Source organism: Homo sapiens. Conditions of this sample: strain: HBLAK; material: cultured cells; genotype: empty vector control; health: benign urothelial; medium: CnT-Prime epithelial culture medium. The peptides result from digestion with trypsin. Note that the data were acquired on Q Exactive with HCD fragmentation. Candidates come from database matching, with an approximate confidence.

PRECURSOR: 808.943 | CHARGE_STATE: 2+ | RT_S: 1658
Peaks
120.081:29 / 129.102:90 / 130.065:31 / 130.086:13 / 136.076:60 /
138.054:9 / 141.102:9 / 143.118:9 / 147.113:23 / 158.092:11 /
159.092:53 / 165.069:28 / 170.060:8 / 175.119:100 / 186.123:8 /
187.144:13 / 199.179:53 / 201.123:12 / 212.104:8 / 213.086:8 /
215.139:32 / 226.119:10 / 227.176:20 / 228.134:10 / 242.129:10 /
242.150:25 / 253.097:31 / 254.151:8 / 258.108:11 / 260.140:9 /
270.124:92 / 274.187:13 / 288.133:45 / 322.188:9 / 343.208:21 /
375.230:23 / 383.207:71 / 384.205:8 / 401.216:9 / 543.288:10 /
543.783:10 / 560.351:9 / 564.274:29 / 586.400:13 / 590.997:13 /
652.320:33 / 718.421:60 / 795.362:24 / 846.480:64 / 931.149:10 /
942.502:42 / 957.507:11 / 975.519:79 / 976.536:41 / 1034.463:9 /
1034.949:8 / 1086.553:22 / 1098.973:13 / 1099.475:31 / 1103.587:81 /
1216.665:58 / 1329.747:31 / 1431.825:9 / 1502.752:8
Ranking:
* WTLLQEQGTK(cam)TVR (fairly high)
Formula: C71H117N21O22
Calculated mass: 1615.8682 Da
Share of listed intensity explained: 59%
Backbone bonds with an ion: 10 of 12
Neutral mass: 1615.871 Da
Peak assignments: 175.119 = y1; 274.187 = y2; 375.230 = y3; 560.351 = y4; 718.421 = y6; 846.480 = y7; 975.519 = y8; 1103.587 = y9; 1216.665 = y10; 1329.747 = y11; 288.133 = b2; 401.216 = b3; 158.092 = y1-17; 957.507 = y8-18; 1086.553 = y9-17; 543.288 = y9-18^2; 543.783 = y9-17^2; 270.124 = b2-18; 383.207 = b3-18; 260.140 = a2; 187.144 = int(TL-28); 199.179 = int(LL-28); 201.123 = int(TV); 215.139 = int(TL); 227.176 = int(LL); 242.150 = int(LQ); 258.108 = int(QE); 159.092 = Imm-W